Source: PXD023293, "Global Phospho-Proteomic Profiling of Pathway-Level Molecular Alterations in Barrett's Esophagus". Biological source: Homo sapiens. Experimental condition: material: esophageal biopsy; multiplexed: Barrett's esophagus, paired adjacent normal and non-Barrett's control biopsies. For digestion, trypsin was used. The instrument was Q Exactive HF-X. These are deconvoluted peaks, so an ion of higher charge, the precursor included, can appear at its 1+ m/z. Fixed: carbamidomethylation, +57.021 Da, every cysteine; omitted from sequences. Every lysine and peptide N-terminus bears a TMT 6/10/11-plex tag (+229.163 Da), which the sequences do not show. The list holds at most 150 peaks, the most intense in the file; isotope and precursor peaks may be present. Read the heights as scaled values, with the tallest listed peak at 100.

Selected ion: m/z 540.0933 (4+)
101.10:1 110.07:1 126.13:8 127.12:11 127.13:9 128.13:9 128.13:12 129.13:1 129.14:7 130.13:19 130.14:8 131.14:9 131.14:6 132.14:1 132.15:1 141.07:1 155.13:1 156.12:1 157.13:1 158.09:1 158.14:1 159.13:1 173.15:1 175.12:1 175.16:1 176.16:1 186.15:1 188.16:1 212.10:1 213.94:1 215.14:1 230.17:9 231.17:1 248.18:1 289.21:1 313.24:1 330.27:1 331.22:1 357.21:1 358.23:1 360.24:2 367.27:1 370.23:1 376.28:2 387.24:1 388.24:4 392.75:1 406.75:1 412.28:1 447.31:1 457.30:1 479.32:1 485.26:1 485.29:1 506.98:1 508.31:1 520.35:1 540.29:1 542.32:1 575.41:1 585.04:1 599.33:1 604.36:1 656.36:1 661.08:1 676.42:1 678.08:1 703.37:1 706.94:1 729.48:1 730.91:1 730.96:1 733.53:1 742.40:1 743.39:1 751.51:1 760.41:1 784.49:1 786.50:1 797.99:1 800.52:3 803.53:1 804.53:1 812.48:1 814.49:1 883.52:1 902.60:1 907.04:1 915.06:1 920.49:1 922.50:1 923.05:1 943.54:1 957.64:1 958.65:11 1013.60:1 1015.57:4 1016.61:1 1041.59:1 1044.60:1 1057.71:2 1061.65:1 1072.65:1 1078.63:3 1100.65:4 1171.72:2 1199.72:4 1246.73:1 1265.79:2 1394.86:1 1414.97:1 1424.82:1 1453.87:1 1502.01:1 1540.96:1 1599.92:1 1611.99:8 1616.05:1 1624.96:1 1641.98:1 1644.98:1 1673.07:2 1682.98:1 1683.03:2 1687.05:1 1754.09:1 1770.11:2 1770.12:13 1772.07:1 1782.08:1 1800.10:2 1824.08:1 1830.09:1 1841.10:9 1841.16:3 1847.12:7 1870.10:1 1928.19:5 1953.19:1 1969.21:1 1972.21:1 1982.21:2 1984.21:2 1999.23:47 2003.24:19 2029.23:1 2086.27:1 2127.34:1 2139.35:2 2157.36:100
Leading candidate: SAPGGGSKVPQKK
P(correct): 99%
Lower-ranked matches: none in contention
Formula: C85[13C]16H173N21[15N]4O25
Monoisotopic mass: 2156.3453 Da
Intensity explained: 64%
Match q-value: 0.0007
Species: Homo sapiens
Measured neutral mass: 2156.344 Da
Order not shown by the fragments: P10-Q11
Peaks accounted for: 126.13 [reporter ion]; 127.12 [reporter ion]; 127.13 [reporter ion]; 128.13 [reporter ion]; 128.13 [reporter ion]; 129.13 [reporter ion]; 129.14 [reporter ion]; 130.13 [reporter ion]; 130.14 [reporter ion]; 131.14 [reporter ion]; 131.14 [reporter ion]; 132.14 [reporter ion+i]; 132.15 [reporter ion+i]; 230.17 [intact tag]; 231.17 [intact tag+i]; 289.21 [a(1)]; 360.24 [a(2)]; 367.27 [y(2)²⁺]; 370.23 [b(2)-H2O]; 376.28 [y(1)]; 388.24 [b(2)]; 457.30 [a(3)]; 485.29 [b(3)]; 520.35 [y(8)³⁺]; 542.32 [b(4)]; 599.33 [b(5)]; 656.36 [b(6)]; 733.53 [y(2)]; 743.39 [b(7)]; 751.51 [y(7)²⁺]; 958.65 [y(4)]; 1057.71 [y(5)]; 1072.65 [a(8)]; 1100.65 [b(8)]; 1171.72 [a(9)]; 1199.72 [b(9)]; 1414.97 [y(6)]; 1424.82 [b(11)]; 1502.01 [y(7)]; 1616.05 [y(9)]; 1673.07 [y(10)]; 1754.09 [a(12)]; 1770.12 [y(11)]; 1782.08 [b(12)]; 1841.16 [y(12)]; 2157.36 [parent]